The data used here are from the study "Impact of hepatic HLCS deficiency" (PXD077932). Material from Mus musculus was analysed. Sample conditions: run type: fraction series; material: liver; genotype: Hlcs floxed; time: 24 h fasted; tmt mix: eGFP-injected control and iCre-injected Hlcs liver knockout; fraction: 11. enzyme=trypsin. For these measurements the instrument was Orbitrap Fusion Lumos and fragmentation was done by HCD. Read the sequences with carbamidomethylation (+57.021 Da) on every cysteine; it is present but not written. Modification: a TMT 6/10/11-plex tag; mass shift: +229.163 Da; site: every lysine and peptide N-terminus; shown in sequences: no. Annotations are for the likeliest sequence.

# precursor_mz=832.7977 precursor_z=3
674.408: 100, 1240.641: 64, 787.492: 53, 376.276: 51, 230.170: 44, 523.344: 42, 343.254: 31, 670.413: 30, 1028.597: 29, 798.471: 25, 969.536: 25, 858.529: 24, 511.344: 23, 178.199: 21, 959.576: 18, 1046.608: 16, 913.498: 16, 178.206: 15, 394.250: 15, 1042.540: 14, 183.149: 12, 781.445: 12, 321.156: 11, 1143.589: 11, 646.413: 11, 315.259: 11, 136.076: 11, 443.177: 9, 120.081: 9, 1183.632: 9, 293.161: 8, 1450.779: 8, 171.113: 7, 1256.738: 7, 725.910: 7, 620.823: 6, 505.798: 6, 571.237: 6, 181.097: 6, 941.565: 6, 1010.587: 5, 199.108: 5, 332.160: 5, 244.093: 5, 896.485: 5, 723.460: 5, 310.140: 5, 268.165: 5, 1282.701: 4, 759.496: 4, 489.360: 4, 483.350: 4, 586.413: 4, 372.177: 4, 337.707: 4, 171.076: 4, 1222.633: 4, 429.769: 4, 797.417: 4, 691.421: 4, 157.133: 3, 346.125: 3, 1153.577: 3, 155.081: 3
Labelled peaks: immonium F (120.08) | immonium Y (136.08) | PT-CO internal (171.11) | PT-H2O internal (181.10) | PT internal (199.11) | whole tag (230.17) | DQ internal (244.09) | a1+ (315.26) | PAY internal (332.16) | b1+ (343.25) | TED internal (346.13) | y1+ (376.28) | PTED internal (443.18) | a3+ (483.35) | b3+ (511.34) | y2+ (523.34) | PTEDQ internal (571.24) | y8++ (620.82) | a4+ (646.41) | y3+ (670.41) | b4+ (674.41) | a5+ (759.50) | y4-NH3+ (781.45) | b5+ (787.49) | y4+ (798.47) | b6+ (858.53) | y5+ (913.50) | b7-H2O+ (941.57) | b7+ (959.58) | b8-H2O+ (1028.60) | y6+ (1042.54) | b8+ (1046.61) | y7+ (1143.59) | y8-H2O+ (1222.63) | y8+ (1240.64) | b10+ (1256.74) | y10+ (1450.78)
ID: LPAYLATSPIPTEDQFFK 99%
Mods: only the fixed ones; Molecular formula: C113[13C]8H184N22[15N]2O32; Theoretical neutral mass: 2495.3718 Da; Precursor mass error: -0.2 ppm; Cleavages seen: 15 of 17; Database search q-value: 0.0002; Protein's organism: Mus musculus; Order not fixed by the main ion series: P2-A3, P9-I10